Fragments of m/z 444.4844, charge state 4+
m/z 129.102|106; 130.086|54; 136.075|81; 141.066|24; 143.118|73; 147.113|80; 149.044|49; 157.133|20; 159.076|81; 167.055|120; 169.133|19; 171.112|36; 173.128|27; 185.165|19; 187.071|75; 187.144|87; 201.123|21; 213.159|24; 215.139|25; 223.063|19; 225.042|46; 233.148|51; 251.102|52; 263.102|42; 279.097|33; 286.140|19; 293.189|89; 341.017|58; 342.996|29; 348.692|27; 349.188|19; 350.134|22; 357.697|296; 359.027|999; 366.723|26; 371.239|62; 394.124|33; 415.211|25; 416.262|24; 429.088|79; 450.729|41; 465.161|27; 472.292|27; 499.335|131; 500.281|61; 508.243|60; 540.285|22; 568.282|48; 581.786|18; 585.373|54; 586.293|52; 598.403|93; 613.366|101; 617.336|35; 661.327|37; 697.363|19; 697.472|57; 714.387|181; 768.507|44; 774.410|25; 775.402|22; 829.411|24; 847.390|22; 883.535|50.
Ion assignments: y1 +K = 147.113 | y5 = 617.336 | y6 +P = 714.387 | y6(2+) = 357.697 | y7 +D = 829.411 | y7(2+) = 415.211 | y8(2+) +A = 450.729 | y9(2+) +D = 508.243 | b2 +TL = 215.139 | b3 +R = 371.239 | b4 +E = 500.281 | b5 +L = 613.366 | y1-H2O = 129.102 | y1-NH3 = 130.086 | y6-NH3 = 697.363 | y6-H2O(2+) = 348.692 | y6-NH3(2+) = 349.188 | a2 = 187.144 | a5 = 585.373 | int PQRGE = 568.282
Best candidate: TLRELFDADPQRGEK, firm, 99%
PTMs: none; Chemical formula: C76H123N23O26; Theoretical neutral mass: 1773.9010 Da; Share of listed intensity explained: 33%; Bond coverage: 10 of 14; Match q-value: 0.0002; Observed mass: 1773.908 Da; Order not fixed by the main ion series: T1-L2, Q11-E14

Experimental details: Recorded for this sample: organism: Homo sapiens; material: dental calculus (archaeological). Peptides were generated by digestion with trypsin. Instrument used: Q Exactive Plus. Fragmentation used: HCD.